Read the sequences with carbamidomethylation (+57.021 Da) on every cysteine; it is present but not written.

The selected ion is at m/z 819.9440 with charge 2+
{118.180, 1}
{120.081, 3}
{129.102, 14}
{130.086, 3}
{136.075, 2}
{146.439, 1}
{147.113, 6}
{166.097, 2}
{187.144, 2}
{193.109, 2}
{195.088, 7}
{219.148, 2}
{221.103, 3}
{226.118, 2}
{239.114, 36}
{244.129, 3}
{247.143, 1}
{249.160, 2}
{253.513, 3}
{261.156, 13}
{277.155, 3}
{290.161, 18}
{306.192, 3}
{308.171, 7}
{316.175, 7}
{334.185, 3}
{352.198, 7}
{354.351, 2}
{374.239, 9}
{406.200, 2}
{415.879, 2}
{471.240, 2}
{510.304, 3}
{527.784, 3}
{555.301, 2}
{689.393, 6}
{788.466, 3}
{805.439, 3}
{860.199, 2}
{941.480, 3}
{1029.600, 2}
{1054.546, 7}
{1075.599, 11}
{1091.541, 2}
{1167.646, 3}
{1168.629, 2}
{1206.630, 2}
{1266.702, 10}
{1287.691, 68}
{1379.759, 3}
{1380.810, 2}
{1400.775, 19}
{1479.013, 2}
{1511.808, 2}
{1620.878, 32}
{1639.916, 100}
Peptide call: HTLPDTSVVVSTINR [0.90]
Modifications: none
Mass error: -0.1 ppm
Bonds covered: 4 of 14
From protein: Uncharacterized protein (NEMVEDRAFT_v1g204606, A7RZU7)
Residues: 310-324
Species: Nematostella vectensis
Order not shown by the fragments: H1-T2, P4-V8, V10-R15
Explained peaks:
221.103 b2-H2O
239.114 b2
334.185 b3-H2O
352.198 b3
689.393 y6
788.466 y7
1287.691 y12
1400.775 y13

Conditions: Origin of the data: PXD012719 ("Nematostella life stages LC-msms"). Species of origin: Nematostella vectensis. The digestion used trypsin. What were the spectra measured on? Q Exactive. Note that fragments of known charge are reported as if singly charged.